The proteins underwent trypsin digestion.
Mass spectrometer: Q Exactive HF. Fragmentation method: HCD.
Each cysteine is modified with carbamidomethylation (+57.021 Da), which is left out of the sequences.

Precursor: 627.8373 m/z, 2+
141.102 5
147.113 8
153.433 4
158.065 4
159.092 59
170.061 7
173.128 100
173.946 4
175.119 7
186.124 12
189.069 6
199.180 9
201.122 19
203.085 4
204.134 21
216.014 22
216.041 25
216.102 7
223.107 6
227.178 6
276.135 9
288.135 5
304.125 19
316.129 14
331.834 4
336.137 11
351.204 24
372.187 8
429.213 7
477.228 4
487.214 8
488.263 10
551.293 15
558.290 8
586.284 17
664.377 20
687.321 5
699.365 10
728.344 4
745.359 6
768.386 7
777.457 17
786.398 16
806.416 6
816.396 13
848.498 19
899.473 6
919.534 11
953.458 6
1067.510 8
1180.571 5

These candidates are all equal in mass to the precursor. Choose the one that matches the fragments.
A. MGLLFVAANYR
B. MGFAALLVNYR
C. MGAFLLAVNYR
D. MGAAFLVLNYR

Pick B, MGFAALLVNYR.

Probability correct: 0.99
Explained peaks:
175.12: y1
189.07: b2
336.14: b3
551.29: y4
664.38: y5
777.46: y6
848.50: y7
899.47: b9-H2O
919.53: y8
Probably co-isolated: TVGGKEDVIWELLNHAQEHFGK [z=4] - y1 147.11, b2 201.12, y2 204.13, y3 351.20, y4 488.26, y6 745.36, b8 786.40, y7 816.40, y8 953.46